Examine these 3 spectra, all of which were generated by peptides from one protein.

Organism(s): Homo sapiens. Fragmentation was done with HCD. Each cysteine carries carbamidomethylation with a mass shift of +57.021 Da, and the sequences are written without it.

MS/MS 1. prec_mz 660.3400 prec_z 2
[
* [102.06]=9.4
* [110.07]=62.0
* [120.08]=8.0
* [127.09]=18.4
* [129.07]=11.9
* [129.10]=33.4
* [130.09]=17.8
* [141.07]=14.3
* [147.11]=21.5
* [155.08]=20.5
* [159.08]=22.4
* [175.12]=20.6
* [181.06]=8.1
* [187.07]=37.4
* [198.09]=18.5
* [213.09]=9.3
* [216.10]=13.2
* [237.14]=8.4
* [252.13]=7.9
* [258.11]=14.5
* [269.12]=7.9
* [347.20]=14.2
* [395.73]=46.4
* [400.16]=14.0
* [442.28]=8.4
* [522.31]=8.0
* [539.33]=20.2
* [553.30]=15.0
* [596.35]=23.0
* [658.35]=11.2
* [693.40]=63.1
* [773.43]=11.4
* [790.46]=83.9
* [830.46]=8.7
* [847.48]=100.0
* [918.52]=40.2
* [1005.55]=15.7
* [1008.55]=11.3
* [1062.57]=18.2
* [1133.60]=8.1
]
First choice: GEAGSAGPPGPPGLR (very strong, 99%)
Identified fragments:
[
* [102.06]=9.4 <immonium E>
* [110.07]=62.0 <none>
* [120.08]=8.0 <none>
* [127.09]=18.4 <internal GP-CO>
* [129.07]=11.9 <internal AG>
* [129.10]=33.4 <none>
* [130.09]=17.8 <none>
* [141.07]=14.3 <none>
* [147.11]=21.5 <none>
* [155.08]=20.5 <internal GP>
* [159.08]=22.4 <a2>
* [175.12]=20.6 <y1>
* [181.06]=8.1 <none>
* [187.07]=37.4 <b2>
* [198.09]=18.5 <internal AGS-H2O>
* [213.09]=9.3 <none>
* [216.10]=13.2 <internal AGS>
* [237.14]=8.4 <none>
* [252.13]=7.9 <internal GPP>
* [258.11]=14.5 <b3>
* [269.12]=7.9 <none>
* [347.20]=14.2 <y7^2+>
* [395.73]=46.4 <y8^2+>
* [400.16]=14.0 <none>
* [442.28]=8.4 <y4>
* [522.31]=8.0 <y5-NH3>
* [539.33]=20.2 <y5>
* [553.30]=15.0 <none>
* [596.35]=23.0 <y6>
* [658.35]=11.2 <none>
* [693.40]=63.1 <y7>
* [773.43]=11.4 <y8-NH3>
* [790.46]=83.9 <y8>
* [830.46]=8.7 <y9-NH3>
* [847.48]=100.0 <y9>
* [918.52]=40.2 <y10>
* [1005.55]=15.7 <y11>
* [1008.55]=11.3 <none>
* [1062.57]=18.2 <y12>
* [1133.60]=8.1 <y13>
]

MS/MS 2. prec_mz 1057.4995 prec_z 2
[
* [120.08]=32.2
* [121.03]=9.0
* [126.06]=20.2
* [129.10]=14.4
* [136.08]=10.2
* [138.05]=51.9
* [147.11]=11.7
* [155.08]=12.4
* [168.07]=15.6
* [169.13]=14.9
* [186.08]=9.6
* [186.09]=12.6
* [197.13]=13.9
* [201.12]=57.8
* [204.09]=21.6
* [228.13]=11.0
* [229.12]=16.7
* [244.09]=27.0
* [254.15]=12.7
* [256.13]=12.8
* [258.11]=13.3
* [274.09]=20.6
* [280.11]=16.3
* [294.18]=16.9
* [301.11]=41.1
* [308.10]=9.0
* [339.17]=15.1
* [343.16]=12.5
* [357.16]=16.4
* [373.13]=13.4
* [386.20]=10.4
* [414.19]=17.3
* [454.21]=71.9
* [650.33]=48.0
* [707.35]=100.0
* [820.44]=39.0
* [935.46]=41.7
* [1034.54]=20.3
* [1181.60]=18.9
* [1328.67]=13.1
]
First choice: DIGGADQEFFVDIGPVCFK (very strong, 99%)
Identified fragments:
[
* [120.08]=32.2 <immonium F>
* [121.03]=9.0 <none>
* [126.06]=20.2 <none>
* [129.10]=14.4 <y1-H2O>
* [136.08]=10.2 <none>
* [138.05]=51.9 <none>
* [147.11]=11.7 <y1>
* [155.08]=12.4 <internal GP>
* [168.07]=15.6 <none>
* [169.13]=14.9 <internal PV-CO>
* [186.08]=9.6 <none>
* [186.09]=12.6 <none>
* [197.13]=13.9 <internal PV>
* [201.12]=57.8 <a2>
* [204.09]=21.6 <none>
* [228.13]=11.0 <internal IGG>
* [229.12]=16.7 <b2>
* [244.09]=27.0 <internal DQ>
* [254.15]=12.7 <internal GPV>
* [256.13]=12.8 <none>
* [258.11]=13.3 <internal QE>
* [274.09]=20.6 <none>
* [280.11]=16.3 <internal CF-CO>
* [294.18]=16.9 <y2>
* [301.11]=41.1 <internal GGAD>
* [308.10]=9.0 <internal CF>
* [339.17]=15.1 <none>
* [343.16]=12.5 <b4>
* [357.16]=16.4 <none>
* [373.13]=13.4 <internal DQE>
* [386.20]=10.4 <none>
* [414.19]=17.3 <none>
* [454.21]=71.9 <y3>
* [650.33]=48.0 <y5>
* [707.35]=100.0 <y6>
* [820.44]=39.0 <y7>
* [935.46]=41.7 <y8>
* [1034.54]=20.3 <y9>
* [1181.60]=18.9 <y10>
* [1328.67]=13.1 <y11>
]

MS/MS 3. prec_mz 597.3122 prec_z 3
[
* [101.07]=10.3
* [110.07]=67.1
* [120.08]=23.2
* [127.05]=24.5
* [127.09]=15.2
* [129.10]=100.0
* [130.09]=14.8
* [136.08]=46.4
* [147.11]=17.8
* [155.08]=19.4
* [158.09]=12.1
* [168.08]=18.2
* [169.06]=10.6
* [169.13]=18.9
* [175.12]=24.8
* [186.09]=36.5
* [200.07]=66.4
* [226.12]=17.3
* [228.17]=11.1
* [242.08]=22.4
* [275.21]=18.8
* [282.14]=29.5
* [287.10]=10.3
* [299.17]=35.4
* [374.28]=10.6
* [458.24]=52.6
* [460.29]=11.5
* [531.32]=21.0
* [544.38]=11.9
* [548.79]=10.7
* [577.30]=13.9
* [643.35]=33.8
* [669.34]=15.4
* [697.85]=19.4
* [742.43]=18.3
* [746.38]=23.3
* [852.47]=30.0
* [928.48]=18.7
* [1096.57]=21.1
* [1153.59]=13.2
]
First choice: QGLPGPSGPAGEVGKPGER (very strong, 99%)
Identified fragments:
[
* [101.07]=10.3 <a1>
* [110.07]=67.1 <none>
* [120.08]=23.2 <none>
* [127.05]=24.5 <none>
* [127.09]=15.2 <internal PG-CO>
* [129.10]=100.0 <none>
* [130.09]=14.8 <none>
* [136.08]=46.4 <none>
* [147.11]=17.8 <none>
* [155.08]=19.4 <internal PG>
* [158.09]=12.1 <a2>
* [168.08]=18.2 <b2-H2O>
* [169.06]=10.6 <b2-NH3>
* [169.13]=18.9 <none>
* [175.12]=24.8 <y1>
* [186.09]=36.5 <b2>
* [200.07]=66.4 <none>
* [226.12]=17.3 <internal GPA>
* [228.17]=11.1 <none>
* [242.08]=22.4 <none>
* [275.21]=18.8 <none>
* [282.14]=29.5 <b3-NH3>
* [287.10]=10.3 <none>
* [299.17]=35.4 <b3>
* [374.28]=10.6 <none>
* [458.24]=52.6 <y4>
* [460.29]=11.5 <none>
* [531.32]=21.0 <none>
* [544.38]=11.9 <none>
* [548.79]=10.7 <y11^2+>
* [577.30]=13.9 <y12^2+>
* [643.35]=33.8 <y6>
* [669.34]=15.4 <y14^2+>
* [697.85]=19.4 <y15^2+>
* [742.43]=18.3 <y7>
* [746.38]=23.3 <y16^2+>
* [852.47]=30.0 <none>
* [928.48]=18.7 <y9>
* [1096.57]=21.1 <y11>
* [1153.59]=13.2 <y12>
]

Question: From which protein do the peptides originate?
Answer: Collagen alpha-2(I) chain (COL1A2, P08123).

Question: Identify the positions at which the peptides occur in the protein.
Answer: GEAGSAGPPGPPGLR (385-399), QGLPGPSGPAGEVGKPGER (555-573), DIGGADQEFFVDIGPVCFK (1348-1366).

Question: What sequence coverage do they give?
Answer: Sequence coverage is 4% (53 of 1366 residues).